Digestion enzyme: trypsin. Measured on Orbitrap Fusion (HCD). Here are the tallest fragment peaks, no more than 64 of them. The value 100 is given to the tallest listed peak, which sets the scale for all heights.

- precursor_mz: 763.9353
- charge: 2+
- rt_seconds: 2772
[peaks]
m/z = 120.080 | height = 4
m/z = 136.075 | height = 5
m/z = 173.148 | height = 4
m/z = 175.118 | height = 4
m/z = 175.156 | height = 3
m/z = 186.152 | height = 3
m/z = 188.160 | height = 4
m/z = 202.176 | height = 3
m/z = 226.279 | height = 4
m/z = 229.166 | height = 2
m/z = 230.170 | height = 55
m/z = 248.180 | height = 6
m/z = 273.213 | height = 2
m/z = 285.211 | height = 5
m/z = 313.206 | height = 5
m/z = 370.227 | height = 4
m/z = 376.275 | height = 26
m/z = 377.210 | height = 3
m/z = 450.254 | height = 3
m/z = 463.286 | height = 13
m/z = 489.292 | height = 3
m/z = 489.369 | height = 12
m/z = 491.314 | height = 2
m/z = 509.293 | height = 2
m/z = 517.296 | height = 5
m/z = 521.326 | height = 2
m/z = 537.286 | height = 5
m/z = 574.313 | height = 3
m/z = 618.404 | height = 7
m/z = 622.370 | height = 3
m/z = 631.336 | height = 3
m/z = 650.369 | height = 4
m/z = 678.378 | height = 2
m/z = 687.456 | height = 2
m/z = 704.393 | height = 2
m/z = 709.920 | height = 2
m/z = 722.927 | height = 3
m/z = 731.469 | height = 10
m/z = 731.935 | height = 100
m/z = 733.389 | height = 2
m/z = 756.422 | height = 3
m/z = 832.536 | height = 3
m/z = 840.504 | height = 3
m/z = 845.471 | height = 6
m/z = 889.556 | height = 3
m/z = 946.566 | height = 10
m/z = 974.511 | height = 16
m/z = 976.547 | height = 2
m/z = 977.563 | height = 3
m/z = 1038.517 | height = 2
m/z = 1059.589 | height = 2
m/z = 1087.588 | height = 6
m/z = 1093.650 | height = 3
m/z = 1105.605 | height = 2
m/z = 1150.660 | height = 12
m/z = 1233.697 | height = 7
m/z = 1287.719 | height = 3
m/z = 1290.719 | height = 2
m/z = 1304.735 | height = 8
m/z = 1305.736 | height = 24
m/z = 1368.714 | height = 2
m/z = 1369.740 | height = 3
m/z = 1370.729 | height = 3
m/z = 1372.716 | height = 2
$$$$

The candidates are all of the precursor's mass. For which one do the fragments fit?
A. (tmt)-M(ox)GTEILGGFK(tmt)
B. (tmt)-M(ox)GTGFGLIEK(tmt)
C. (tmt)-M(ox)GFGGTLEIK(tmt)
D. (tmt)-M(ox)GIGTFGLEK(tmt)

The peptide is (tmt)-M(ox)GFGGTLEIK(tmt) (C). Tally of matched b and y ions: 4 for A, 5 for B, 10 for C and 5 for D.

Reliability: confident
What each peak is: immonium F 120.080, whole tag 230.170, b2-CH4SO 370.227, y1 376.275, b1 377.210, y2 489.369, b3-CH4SO 517.296, y3 618.404, parent-CH4SO²⁺ 731.935, y5 832.536, b7-CH4SO 845.471, y6 889.556, y7 946.566, b8-CH4SO 974.511, b8 1038.517, y8 1093.650, y9 1150.660